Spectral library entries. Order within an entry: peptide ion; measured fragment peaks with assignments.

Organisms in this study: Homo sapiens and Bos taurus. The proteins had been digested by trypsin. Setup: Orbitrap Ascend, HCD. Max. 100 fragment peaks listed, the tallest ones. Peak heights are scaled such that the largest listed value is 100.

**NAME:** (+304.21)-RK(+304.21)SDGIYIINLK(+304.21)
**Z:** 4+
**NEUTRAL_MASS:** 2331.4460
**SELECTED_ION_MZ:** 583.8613
mz  Relative intensity  label
1012.54  39
1011.57  56
1010.59  100
1009.61  15
885.51  8
885.03  11  b10++
828.48  11
828.00  12  b9++
797.96  12
797.48  15
796.99  13
791.52  9  y4
771.46  27  b8++
748.42  9
726.78  18
726.43  14
714.92  34  b7++
679.42  13
678.45  26  y3
670.00  9
669.76  19
638.33  7
633.38  8
590.36  28  b10+++
579.86  21  prec-NH3++++ iso1
579.61  25  prec-NH3++++
579.38  7
564.40  25  y2
552.34  24  b9+++
548.34  9  b4++
546.13  6
514.65  35  b8+++
505.31  12
476.95  16  b7+++
451.31  51  y1
323.22  11
305.21  7  tag ion
255.14  6
232.80  7
230.17  8
200.14  7
175.12  12
$$$$
How sure: 98%

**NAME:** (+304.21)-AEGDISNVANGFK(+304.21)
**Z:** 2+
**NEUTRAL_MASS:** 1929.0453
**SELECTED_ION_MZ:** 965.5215
mz  Relative intensity  label
1787.92  3
1775.95  100
1774.90  85
1759.94  3
1758.89  15
1758.02  12
1756.89  4
1701.89  10
1700.83  7
1625.85  4
1620.86  3
1556.74  3
1555.80  6  y12 iso1
1554.80  5  y12
1537.82  3
1481.65  3
1480.73  9
1479.74  6  b12
1425.76  6  y11
1332.68  5  b11
1275.63  9  b10
1254.69  11
1253.72  13  y9
1162.58  8
1161.62  11  b9
1141.61  8
1140.63  13  y8
1120.52  3
1091.54  10
1090.56  20  b8
1053.59  5  y7
993.53  2
991.49  13  b7
973.47  3  b7-H2O
963.52  3
957.01  38  prec-NH3++
956.51  11  prec-H2O++
948.53  4
947.54  3
939.55  5  y6
937.51  4
937.00  3
934.47  3
934.00  4
933.49  3
878.45  4
877.43  8
852.49  2
851.44  3
840.49  21  y5
823.47  2  y5-NH3
813.46  3
790.42  16  b5
769.44  15  y4
745.46  2
736.41  2
685.36  2
677.33  37  b4
655.40  19  y3
614.33  2
598.39  9  y2
580.32  2
562.31  3  b3
523.32  3
505.29  13  b2
451.32  31  y1
388.28  4
376.25  18  b1
348.25  4  a1
305.21  12  tag ion
296.20  2
230.17  25
197.33  6
197.22  5
173.15  6
$$$$
How sure: 99%

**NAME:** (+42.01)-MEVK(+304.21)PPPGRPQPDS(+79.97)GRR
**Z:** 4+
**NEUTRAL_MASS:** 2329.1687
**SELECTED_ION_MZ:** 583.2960
mz  Relative intensity  label
1224.61  6
1182.59  5
1127.56  2
1086.53  2
959.50  3
942.47  21
894.45  2  y8-H3PO4
845.42  5
838.46  3
834.47  10  b4
806.47  4  a4
748.85  24  y13++
748.37  2
740.34  2  y13-NH3++
699.87  100  y13-H3PO4++
691.36  29
690.86  23
688.36  2
687.89  3
682.85  5
682.34  3
678.85  26
670.35  11
669.85  9
661.41  14  internal-EVK(+304.21)
661.34  2
651.34  20  y12-H3PO4++
643.41  2  internal-EVK(+304.21)-H2O
642.83  8
642.69  5
642.33  4
634.32  2
630.33  6
628.68  3
621.82  11
621.33  2
612.81  4
611.35  9
611.01  7
610.34  2
605.34  3
602.81  9  y11-H3PO4++
597.01  2
594.30  4
593.81  3
572.80  2
568.81  2
560.37  4
555.23  7  y4
548.37  2
548.29  2
534.28  3
532.37  9
511.30  3
505.28  4  internal-PPPGR
499.91  4  y13+++ iso1
499.57  4  y13+++
485.79  2
485.31  2
467.55  2
466.91  6
461.30  35
461.26  2
457.26  17  y4-H3PO4
451.32  4
440.23  8
434.56  7
415.24  5
408.23  3  internal-PPGR
405.31  7
402.55  3
402.17  8  b3
392.24  2
388.28  93
387.28  3
374.17  3  a3
366.21  2
347.71  3
335.67  2
331.21  2
322.21  4
305.21  65  tag ion
304.21  3
303.10  40  b2
301.16  3
287.17  3
230.17  6
229.12  2
227.10  2
211.11  4
201.12  13
194.65  6
183.11  18
175.12  39  y1
174.15  2
174.06  43  b1
167.12  2
158.09  4  y1-NH3
157.11  3  y1-H2O
146.06  35  a1
$$$$
How sure: 99%

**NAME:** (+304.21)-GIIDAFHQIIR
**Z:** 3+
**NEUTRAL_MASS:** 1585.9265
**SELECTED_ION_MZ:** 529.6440
mz  Relative intensity  label
999.56  32
921.53  43  b6
902.48  16
884.50  19  y7
863.00  16
862.48  16
813.48  30  y6
774.46  65  b5
716.92  36
716.40  64
704.42  33
703.43  100  b4
667.41  18
666.40  74  y5
662.42  21
627.71  18
627.35  53
627.04  42
595.39  19
593.84  19
588.40  23  b3
564.36  18
535.85  13
525.51  17
523.97  30  prec-NH3+++
514.25  28
490.32  17
478.81  17
475.32  71  b2
461.32  12
451.99  23
451.31  40
443.25  20
442.76  41  y7++
418.30  76
407.23  21
401.28  24  y3
362.23  24  b1
333.70  70  y5++
323.23  61
305.21  26  tag ion
292.21  13
275.13  11
230.17  24
199.74  11
175.12  67  y1
170.57  11
159.09  16
158.09  12  y1-NH3
$$$$
How sure: 99%